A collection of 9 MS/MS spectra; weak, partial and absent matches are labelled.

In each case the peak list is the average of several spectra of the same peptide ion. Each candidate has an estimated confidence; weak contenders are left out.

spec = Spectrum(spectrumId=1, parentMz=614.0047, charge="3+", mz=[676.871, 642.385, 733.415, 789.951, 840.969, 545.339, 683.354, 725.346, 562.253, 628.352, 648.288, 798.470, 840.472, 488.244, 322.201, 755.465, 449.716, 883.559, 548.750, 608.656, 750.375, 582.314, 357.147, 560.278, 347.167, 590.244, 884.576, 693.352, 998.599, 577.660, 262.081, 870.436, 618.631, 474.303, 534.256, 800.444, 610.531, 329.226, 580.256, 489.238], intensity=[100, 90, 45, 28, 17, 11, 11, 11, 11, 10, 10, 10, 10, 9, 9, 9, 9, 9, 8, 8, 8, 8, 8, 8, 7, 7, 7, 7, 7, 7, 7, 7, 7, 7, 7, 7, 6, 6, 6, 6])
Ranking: {"C(cam)TILPQEDKIPAIVSR": "99%"}
Share of listed intensity explained: 64% | Cleavages seen: 11 of 15 | Residues the ladder does not order: Q6-E7, I13-R16
Peak labels: 262.081 b2, 347.167 a3, 357.147 b3-H2O, 474.303 y4, 488.244 b4, 534.256 b9-H2O(2+), 545.339 y5, 628.352 y11(2+), 642.385 y6, 676.871 y12(2+), 733.415 y13(2+), 755.465 y7, 840.472 y15(2+), 840.969 y15(2+) 13C, 883.559 y8, 884.576 y8 13C, 998.599 y9

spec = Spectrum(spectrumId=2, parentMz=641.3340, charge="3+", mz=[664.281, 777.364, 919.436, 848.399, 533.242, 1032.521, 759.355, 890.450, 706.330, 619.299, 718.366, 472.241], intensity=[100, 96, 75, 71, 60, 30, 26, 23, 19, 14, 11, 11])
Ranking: {"ATVFATDAILAALMC(cam)TPR": "90%"}
Share of listed intensity explained: 93% | Cleavages seen: 7 of 17 | Residues the ladder does not order: A1-D7, A12-L13, C15-R18
Peak labels: 533.242 y4, 664.281 y5, 706.330 b7, 759.355 b8-H2O, 777.364 b8, 848.399 y7, 890.450 b9, 919.436 y8, 1032.521 y9

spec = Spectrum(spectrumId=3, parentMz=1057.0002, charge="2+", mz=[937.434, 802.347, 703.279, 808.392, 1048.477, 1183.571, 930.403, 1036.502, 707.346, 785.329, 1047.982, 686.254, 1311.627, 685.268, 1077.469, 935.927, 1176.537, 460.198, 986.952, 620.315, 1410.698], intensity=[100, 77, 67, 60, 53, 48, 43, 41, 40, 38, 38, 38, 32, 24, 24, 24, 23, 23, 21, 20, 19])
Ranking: {"AATTDNEVQFVETSDTSVAK": "90%"}
Share of listed intensity explained: 90% | Cleavages seen: 9 of 19 | Residues the ladder does not order: A1-D5, N6-E7, D15-K20
Peak labels: 460.198 b5, 620.315 y6, 685.268 b7-H2O, 686.254 b7-NH3, 703.279 b7, 707.346 y7, 802.347 b8, 808.392 y8, 930.403 b9, 937.434 y9, 1036.502 y10, 1047.982 prec-H2O(2+), 1048.477 prec-NH3(2+), 1077.469 b10, 1176.537 b11, 1183.571 y11, 1311.627 y12, 1410.698 y13

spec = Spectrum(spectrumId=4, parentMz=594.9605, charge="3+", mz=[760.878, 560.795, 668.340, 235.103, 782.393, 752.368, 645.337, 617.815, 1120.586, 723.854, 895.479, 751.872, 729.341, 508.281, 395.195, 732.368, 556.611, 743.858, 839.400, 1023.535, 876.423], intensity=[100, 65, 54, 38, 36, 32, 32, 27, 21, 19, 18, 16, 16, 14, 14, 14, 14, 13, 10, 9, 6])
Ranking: {"DFGQTNPQLHHLGYR": "99%"}
Share of listed intensity explained: 92% | Cleavages seen: 12 of 14 | Residues the ladder does not order: G13-R15
Peak labels: 235.103 a2, 395.195 y3, 508.281 y4, 556.611 y14(3+), 560.795 y9(2+), 617.815 y10(2+), 645.337 y5, 668.340 y11(2+), 723.854 y12-NH3(2+), 732.368 y12(2+), 751.872 y13-H2O(2+), 752.368 y13-NH3(2+), 760.878 y13(2+), 782.393 y6, 895.479 y7, 1023.535 y8, 1120.586 y9

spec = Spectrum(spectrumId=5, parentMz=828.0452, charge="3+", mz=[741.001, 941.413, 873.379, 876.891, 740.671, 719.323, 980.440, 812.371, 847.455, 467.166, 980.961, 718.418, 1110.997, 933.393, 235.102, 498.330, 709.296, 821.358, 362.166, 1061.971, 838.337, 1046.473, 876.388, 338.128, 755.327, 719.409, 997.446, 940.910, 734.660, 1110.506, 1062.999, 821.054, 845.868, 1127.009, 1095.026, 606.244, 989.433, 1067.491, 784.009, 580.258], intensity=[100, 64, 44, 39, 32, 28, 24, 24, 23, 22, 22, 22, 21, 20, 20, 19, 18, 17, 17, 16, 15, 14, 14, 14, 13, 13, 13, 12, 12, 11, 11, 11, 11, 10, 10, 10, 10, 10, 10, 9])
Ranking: {"DFPYTIGETYASAWGSWTHHR": "60%"}
Peak labels: 235.102 a2, 606.244 b5-H2O, 719.323 b6-H2O, 740.671 y19(3+), 873.379 y15(2+), 980.440 y17(2+), 1061.971 y18(2+), 1110.506 y19(2+), 1110.997 y19(2+) 13C

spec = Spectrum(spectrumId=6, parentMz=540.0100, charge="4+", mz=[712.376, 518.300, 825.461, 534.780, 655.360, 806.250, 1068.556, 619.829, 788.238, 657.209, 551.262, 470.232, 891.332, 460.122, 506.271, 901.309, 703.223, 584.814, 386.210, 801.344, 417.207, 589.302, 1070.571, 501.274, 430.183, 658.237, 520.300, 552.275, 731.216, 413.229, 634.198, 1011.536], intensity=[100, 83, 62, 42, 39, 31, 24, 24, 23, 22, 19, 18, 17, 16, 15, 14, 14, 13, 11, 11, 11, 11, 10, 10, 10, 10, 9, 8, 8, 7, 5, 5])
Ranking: {"AGSMDN(deam)GDGIAVGWLGHPVFR": "90%"}
Share of listed intensity explained: 68% | Cleavages seen: 9 of 20 | Source protein: Photosystem II CP47 reaction center protein (psbB, P05641) | Protein's organism: Zea mays | Residues the ladder does not order: A1-G7, D8-G9, A11-V12, P18-R21
Peak labels: 413.229 y7(2+), 501.274 y4-NH3, 506.271 y8(2+), 518.300 y4, 534.780 y9(2+), 619.829 y11(2+), 634.198 b7, 655.360 y5, 712.376 y6, 731.216 b8-H2O, 788.238 b9-H2O, 806.250 b9, 825.461 y7, 1011.536 y8, 1068.556 y9

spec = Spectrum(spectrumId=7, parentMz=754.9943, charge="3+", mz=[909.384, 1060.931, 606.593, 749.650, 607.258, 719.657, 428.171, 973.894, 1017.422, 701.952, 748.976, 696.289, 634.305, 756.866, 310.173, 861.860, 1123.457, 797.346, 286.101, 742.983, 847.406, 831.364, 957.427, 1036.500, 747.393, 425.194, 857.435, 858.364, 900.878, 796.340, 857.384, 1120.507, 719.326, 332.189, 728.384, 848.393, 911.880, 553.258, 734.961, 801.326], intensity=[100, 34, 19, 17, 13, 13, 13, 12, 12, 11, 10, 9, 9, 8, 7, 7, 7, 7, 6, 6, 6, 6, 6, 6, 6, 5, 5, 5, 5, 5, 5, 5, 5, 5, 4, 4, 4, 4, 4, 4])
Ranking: {"AASSEPETVMHYEFMQDYK": "99%"}
Share of listed intensity explained: 55% | Cleavages seen: 11 of 18 | Residues the ladder does not order: P6-E7, T8-V9, M10-H11, Y12-E13, F14-M15, Y18-K19
Peak labels: 310.173 y2, 425.194 y3, 428.171 b5-H2O, 553.258 y4, 696.289 y10(2+), 748.976 prec-H2O(3+), 796.340 y12(2+), 831.364 y6, 900.878 y14-NH3(2+), 909.384 y14(2+), 973.894 y15(2+), 1017.422 y16(2+), 1060.931 y17(2+), 1123.457 y8

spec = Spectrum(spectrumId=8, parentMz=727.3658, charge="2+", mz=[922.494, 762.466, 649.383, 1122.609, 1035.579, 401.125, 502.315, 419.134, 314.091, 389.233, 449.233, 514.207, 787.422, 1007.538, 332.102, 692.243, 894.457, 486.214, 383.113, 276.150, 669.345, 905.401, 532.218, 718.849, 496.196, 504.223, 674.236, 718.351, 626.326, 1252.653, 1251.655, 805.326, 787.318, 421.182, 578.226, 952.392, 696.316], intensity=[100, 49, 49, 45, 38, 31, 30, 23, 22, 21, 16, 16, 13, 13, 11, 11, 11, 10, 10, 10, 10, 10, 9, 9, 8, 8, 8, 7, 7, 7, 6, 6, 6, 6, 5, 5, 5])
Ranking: {"DSESLC(cam)LFLLEK": "99%"}
Share of listed intensity explained: 83% | Cleavages seen: 9 of 11 | Residues the ladder does not order: D1-S2, E11-K12
Peak labels: 276.150 y2, 314.091 b3-H2O, 332.102 b3, 389.233 y3, 401.125 b4-H2O, 419.134 b4, 421.182 int(C(cam)LF), 502.315 y4, 504.223 a5, 514.207 b5-H2O, 532.218 b5, 626.326 y10(2+), 649.383 y5, 674.236 b6-H2O, 692.243 b6, 718.351 prec-H2O(2+), 718.849 prec-NH3(2+), 762.466 y6, 787.318 b7-H2O, 805.326 b7, 922.494 y7, 952.392 b8, 1035.579 y8, 1122.609 y9, 1251.655 y10, 1252.653 y10 13C

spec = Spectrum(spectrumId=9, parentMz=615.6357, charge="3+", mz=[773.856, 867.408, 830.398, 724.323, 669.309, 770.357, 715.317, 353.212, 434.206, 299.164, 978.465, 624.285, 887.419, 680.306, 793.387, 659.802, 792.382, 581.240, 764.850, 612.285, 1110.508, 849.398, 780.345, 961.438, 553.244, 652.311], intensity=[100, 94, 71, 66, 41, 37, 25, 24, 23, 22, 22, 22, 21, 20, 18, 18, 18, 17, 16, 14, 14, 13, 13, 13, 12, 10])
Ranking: {"ANLVEAHGWPTGGSSAYK": "99%"}
Share of listed intensity explained: 85% | Cleavages seen: 12 of 17 | Residues the ladder does not order: G13-K18
Peak labels: 299.164 b3, 434.206 y9(2+), 612.285 y6, 624.285 y12(2+), 659.802 y13(2+), 669.309 y7, 715.317 y14-H2O(2+), 724.323 y14(2+), 764.850 y15-H2O(2+), 770.357 y8, 773.856 y15(2+), 792.382 b8, 830.398 y16(2+), 849.398 y9-H2O, 867.408 y9, 887.419 y17(2+), 961.438 b9-NH3, 978.465 b9, 1110.508 y11

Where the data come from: Organism of origin: Zea mays. Fragment ions were generated by CID.